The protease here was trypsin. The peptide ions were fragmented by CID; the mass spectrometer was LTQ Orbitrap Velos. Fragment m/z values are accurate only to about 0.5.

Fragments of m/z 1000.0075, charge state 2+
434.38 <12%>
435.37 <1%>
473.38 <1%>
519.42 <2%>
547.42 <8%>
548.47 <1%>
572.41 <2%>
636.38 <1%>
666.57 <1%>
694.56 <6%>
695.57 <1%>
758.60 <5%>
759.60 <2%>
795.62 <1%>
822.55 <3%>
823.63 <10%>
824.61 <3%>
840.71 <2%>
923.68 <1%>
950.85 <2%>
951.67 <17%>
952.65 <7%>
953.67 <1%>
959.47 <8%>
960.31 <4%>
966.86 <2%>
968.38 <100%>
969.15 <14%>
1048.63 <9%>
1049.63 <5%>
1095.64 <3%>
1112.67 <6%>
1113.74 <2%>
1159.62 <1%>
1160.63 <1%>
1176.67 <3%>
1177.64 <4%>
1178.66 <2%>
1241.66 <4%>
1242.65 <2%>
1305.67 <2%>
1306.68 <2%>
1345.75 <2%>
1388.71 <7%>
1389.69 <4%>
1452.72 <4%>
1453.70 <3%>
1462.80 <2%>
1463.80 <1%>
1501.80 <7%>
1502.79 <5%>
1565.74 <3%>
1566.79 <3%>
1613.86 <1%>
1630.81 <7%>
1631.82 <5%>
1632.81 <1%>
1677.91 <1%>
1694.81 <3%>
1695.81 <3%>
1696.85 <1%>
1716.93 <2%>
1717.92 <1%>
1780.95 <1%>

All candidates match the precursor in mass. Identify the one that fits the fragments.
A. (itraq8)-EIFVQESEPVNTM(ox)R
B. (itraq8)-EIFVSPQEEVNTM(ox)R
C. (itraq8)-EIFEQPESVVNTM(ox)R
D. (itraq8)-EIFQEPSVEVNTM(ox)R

The answer is C, (itraq8)-EIFEQPESVVNTM(ox)R. b and y ion matches: 9 for A, 9 for B, 15 for C and 13 for D.

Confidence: near certain
Peak labels: 951.67: b5 | 434.38: b1 | 823.63: b4 | 1048.63: y9 or b6 | 547.42: b2 | 952.65: b5 13C | 694.56: b3 | 1177.64: b7 | 1452.72: y12 | 1176.67: y10 | 1565.74: y13 | 824.61: b4 13C | 1453.70: y12 13C | 1566.79: y13 13C | 822.55: y7 | 1305.67: y11 | 1462.80: b10 | 1306.68: y11 13C | 1178.66: b7 13C | 1345.75: b9-H2O | 695.57: b3 13C | 548.47: b2 13C | 1463.80: b10 13C | 435.37: b1 13C | 636.38: y5